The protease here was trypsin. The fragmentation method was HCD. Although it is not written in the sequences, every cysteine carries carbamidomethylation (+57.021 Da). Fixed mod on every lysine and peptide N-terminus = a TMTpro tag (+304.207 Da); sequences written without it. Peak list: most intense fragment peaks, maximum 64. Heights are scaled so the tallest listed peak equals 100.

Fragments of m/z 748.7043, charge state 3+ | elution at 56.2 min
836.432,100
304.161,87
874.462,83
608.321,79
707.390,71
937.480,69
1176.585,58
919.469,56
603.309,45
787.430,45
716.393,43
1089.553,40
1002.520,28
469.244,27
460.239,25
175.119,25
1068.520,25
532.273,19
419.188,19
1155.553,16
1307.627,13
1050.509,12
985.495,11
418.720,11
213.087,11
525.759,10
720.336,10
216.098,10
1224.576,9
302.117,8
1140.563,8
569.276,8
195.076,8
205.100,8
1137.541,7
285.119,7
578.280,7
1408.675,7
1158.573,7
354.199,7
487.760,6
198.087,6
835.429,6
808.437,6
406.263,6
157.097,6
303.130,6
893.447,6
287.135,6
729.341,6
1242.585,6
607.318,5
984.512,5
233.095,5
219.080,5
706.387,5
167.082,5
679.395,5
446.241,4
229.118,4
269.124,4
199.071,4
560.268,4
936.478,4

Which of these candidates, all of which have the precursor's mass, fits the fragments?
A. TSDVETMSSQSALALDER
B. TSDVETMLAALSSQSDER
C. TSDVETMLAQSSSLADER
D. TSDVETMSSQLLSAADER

A, which is TSDVETMSSQSALALDER. Matched b and y ions by option: 21 for A, 12 for B, 13 for C and 17 for D.

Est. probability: 99%
Peaks accounted for:
175.119: y1
304.161: y2
419.188: y3
532.273: y4
603.309: y5
716.393: y6
787.430: y7
874.462: y8
1002.520: y9
1089.553: y10
1176.585: y11
1307.627: y12
1408.675: y13
406.263: b1
608.321: b3
707.390: b4
836.432: b5
937.480: b6
1068.520: b7
1155.553: b8
1242.585: b9
287.135: y2-NH3
984.512: y9-H2O
985.495: y9-NH3
1158.573: y11-H2O
919.469: b6-H2O
1050.509: b7-H2O
1137.541: b8-H2O
1224.576: b9-H2O
679.395: a4
808.437: a5
198.087: int SQ-H2O
205.100: int TM-CO
216.098: int SQ
219.080: int MS
229.118: int VE
233.095: int TM
285.119: int SSQ-H2O
303.130: int SSQ